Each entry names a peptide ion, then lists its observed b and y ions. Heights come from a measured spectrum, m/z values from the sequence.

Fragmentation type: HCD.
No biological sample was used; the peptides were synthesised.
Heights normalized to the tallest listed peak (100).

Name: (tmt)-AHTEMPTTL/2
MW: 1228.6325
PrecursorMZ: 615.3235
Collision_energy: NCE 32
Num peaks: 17
132.102 4 y1
233.150 30 y2
301.207 5 b1
334.197 4 y3
334.682 64 b4²⁺
400.202 48 b5²⁺
431.250 37 y4
438.266 14 b2
448.729 15 b6²⁺
499.252 8 b7²⁺
539.314 9 b3
549.776 3 b8²⁺
562.291 4 y5
668.357 74 b4
799.397 100 b5
896.450 1 b6
997.497 6 b7

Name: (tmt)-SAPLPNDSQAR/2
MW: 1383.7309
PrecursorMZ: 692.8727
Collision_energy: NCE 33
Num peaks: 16
175.119 28 y1
317.202 39 b1
388.239 75 b2
394.188 3 y7²⁺
461.247 100 y4
485.292 4 b3
598.376 69 b4
787.369 40 y7
809.472 3 b6
900.453 7 y8
924.499 48 b7
997.506 94 y9
1011.531 7 b8
1068.543 27 y10
1139.589 7 b9
1210.627 12 b10

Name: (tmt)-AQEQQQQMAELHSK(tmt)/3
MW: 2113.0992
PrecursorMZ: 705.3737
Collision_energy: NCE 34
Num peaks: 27
300.687 43 y3²⁺
357.229 14 y4²⁺
376.276 27 y1
421.750 6 y5²⁺
429.266 16 b2
457.269 12 y6²⁺
463.308 100 y2
522.789 6 y7²⁺
558.308 28 b3
586.818 3 y8²⁺
600.367 89 y3
650.848 2 y9²⁺
686.367 41 b4
713.451 29 y4
814.426 38 b5
826.407 5 b12²⁺
842.493 21 y5
869.923 4 b13²⁺
913.530 24 y6
942.484 24 b6
1044.571 13 y7
1070.543 19 b7
1172.630 4 y8
1201.583 6 b8
1272.620 6 b9
1401.663 11 b10
1514.747 6 b11

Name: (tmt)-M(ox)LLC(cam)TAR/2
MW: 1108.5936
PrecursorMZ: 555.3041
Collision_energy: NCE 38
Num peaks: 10
175.119 100 y1
246.156 12 y2
347.204 6 y3
377.206 9 b1
490.290 13 b2
507.234 8 y4
603.374 14 b3
620.318 15 y5
733.403 26 y6
763.404 4 b4

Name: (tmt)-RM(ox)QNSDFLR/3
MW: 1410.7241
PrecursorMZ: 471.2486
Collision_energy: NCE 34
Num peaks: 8
175.119 100 y1
193.639 12 b1²⁺
288.203 12 y2
435.271 88 y3
489.237 62 b6²⁺
550.298 12 y4
562.771 25 b7²⁺
637.330 12 y5

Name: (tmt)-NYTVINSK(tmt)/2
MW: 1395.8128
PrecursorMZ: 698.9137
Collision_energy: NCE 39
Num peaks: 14
344.213 100 b1
376.276 40 y1
463.308 41 y2
507.276 43 b2
577.351 56 y3
608.324 59 b3
690.435 72 y4
707.393 55 b4
789.503 21 y5
820.477 26 b5
890.551 21 y6
934.520 12 b6
1021.552 5 b7
1053.614 14 y7

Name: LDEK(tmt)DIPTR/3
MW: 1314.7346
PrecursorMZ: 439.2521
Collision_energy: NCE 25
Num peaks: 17
175.119 10 y1
187.113 5 y3²⁺
229.118 19 b2
276.167 2 y2
358.161 3 b3
358.213 6 b4²⁺
373.219 100 y3
415.727 15 b5²⁺
472.269 3 b6²⁺
479.798 16 y6²⁺
486.303 16 y4
544.319 38 y7²⁺
601.330 18 y5
601.833 47 y8²⁺
715.419 4 b4
830.446 19 b5
943.530 1 b6

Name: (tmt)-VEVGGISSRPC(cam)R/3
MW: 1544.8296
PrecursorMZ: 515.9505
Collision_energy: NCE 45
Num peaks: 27
175.119 67 y1
216.605 4 y3²⁺
294.655 2 y4²⁺
329.239 39 b1
335.150 6 y2
338.171 3 y5²⁺
381.687 4 y6²⁺
432.202 57 y3
438.229 3 y7²⁺
458.281 100 b2
466.740 2 y8²⁺
495.251 7 y9²⁺
544.785 15 y10²⁺
557.350 22 b3
557.825 2 b9²⁺
609.306 13 y11²⁺
614.371 43 b4
671.393 82 b5
686.366 4 b11²⁺
762.368 3 y6
784.477 6 b6
871.509 2 b7
932.473 9 y8
958.541 1 b8
989.495 6 y9
1088.563 2 y10
1217.606 2 y11

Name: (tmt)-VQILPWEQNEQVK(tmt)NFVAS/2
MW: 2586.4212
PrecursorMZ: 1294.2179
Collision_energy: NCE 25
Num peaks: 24
329.239 9 b1
457.297 10 b2
570.381 28 b3
683.465 100 b4
780.518 2 b5
894.525 10 y6
952.989 5 y14²⁺
966.597 4 b6
993.593 4 y7
1009.531 2 y15²⁺
1026.088 17 b13²⁺
1083.110 9 b14²⁺
1095.640 7 b7
1121.652 4 y8
1130.102 3 y17²⁺
1156.644 16 b15²⁺
1206.178 39 b16²⁺
1223.699 3 b8
1241.697 37 b17²⁺
1250.694 2 y9
1364.737 2 y10
1466.784 1 b10
1492.796 3 y11
1904.970 3 y14

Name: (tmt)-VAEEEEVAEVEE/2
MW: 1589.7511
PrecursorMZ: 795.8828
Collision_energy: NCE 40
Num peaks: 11
148.060 9 y1
277.103 3 y2
329.239 14 b1
400.276 11 b2
529.318 20 b3
658.361 28 b4
787.404 44 b5
916.446 100 b6
1015.515 20 b7
1086.552 13 b8
1215.594 6 b9

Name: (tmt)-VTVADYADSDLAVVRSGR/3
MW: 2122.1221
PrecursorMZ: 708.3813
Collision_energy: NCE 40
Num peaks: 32
175.119 27 y1
232.140 3 y2
238.140 3 y4²⁺
287.675 3 y5²⁺
319.172 16 y3
329.239 26 b1
337.209 3 y6²⁺
372.727 8 y7²⁺
429.269 76 y8²⁺
430.286 32 b2
475.274 5 y4
486.783 4 y9²⁺
529.355 26 b3
530.299 45 y10²⁺
574.342 6 y5
587.812 4 y11²⁺
600.392 19 b4
673.410 4 y6
704.863 27 y13²⁺
715.419 100 b5
744.448 7 y7
797.895 3 y15²⁺
847.429 5 y16²⁺
857.532 10 y8
878.482 21 b6
897.953 10 y17²⁺
949.519 9 b7
1059.591 6 y10
1064.546 12 b8
1174.617 4 y11
1245.655 3 y12
1266.605 14 b10

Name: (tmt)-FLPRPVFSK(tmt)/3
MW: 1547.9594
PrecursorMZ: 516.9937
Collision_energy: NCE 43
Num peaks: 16
372.242 31 b4²⁺
376.276 24 y1
377.239 75 b1
403.752 4 y5²⁺
420.768 1 b5²⁺
463.308 52 y2
470.303 2 b6²⁺
490.323 100 b2
530.329 16 y7²⁺
543.837 3 b7²⁺
586.871 9 y8²⁺
587.375 10 b3
610.376 59 y3
709.445 13 y4
806.497 39 y5
1059.651 2 y7

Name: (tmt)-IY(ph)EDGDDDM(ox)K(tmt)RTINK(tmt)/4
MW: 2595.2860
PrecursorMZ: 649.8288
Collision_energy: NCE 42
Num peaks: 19
343.254 79 b1
376.276 75 y1
406.608 40 y6³⁺
430.779 18 y5²⁺
455.620 14 y7³⁺
490.319 100 y2
493.962 17 y8³⁺
532.304 12 y9³⁺
586.284 44 b2
589.654 7 y11³⁺
603.403 50 y3
704.450 30 y4
715.327 31 b3
830.353 82 b4
887.375 12 b5
1002.402 45 b6
1111.016 8 b14²⁺
1117.429 30 b7
1232.456 25 b8

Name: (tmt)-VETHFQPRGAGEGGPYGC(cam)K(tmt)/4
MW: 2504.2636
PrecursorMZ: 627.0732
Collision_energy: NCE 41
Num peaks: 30
268.657 6 y2²⁺
329.239 10 b1
348.698 13 b4²⁺
376.276 46 y1
422.232 6 b5²⁺
427.226 4 y5²⁺
458.281 20 b2
486.261 9 b6²⁺
513.602 3 b12³⁺
532.609 18 b13³⁺
536.306 35 y2
551.616 10 b14³⁺
559.329 20 b3
593.328 100 y3
612.838 5 b8²⁺
641.349 1 b9²⁺
676.867 2 b10²⁺
683.337 2 y17³⁺
696.388 13 b4
705.378 5 b11²⁺
756.391 46 y4
767.885 4 y13²⁺
769.899 13 b12²⁺
798.410 18 b13²⁺
826.921 94 b14²⁺
843.456 7 b5
853.444 3 y5
905.449 2 y15²⁺
971.515 10 b6
1096.529 1 y8